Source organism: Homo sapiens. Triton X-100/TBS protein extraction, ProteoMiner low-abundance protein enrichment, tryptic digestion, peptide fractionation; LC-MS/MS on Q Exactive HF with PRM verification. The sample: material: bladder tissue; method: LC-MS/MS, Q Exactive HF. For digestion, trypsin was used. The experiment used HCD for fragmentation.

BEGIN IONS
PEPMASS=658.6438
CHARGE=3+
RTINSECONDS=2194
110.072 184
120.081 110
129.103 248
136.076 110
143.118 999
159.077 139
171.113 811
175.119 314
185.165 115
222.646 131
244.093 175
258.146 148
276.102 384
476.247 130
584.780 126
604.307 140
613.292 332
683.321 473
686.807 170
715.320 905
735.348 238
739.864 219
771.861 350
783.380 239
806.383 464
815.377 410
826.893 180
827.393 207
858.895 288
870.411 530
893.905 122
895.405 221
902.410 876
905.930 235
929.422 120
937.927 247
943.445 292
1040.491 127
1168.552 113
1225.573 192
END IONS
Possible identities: {"VASSSLGM(+15.99)GPQHAMQTAER": "99%"}
Mods: oxidation on M8
Backbone bonds with an ion: 15 of 18
Measured neutral mass: 1972.910 Da
Residues the ladder does not order: P10-Q11, T16-E18
Ion assignments: 175.12: y1; 476.25: y4; 604.31: y5; 735.35: y6; 943.45: y8; 1225.57: y11; 613.29: y11^2; 686.81: y12^2; 715.32: y13^2; 771.86: y14^2; 815.38: y15^2; 858.90: y16^2; 902.41: y17^2; 937.93: y18^2; 171.11: b2; 258.15: b3; 806.38: b9; 1168.55: b12; 584.78: b12^2; 683.32: y13-CH4SO^2; 739.86: y14-CH4SO^2; 783.38: y15-CH4SO^2; 826.89: y16-CH4SO^2; 870.41: y17-CH4SO^2; 893.91: y17-NH3^2; 905.93: y18-CH4SO^2; 929.42: y18-NH3^2; 143.12: a2; 159.08: internal AS; 110.07: Imm-H; 827.39: y16-CH4SO^2 iso1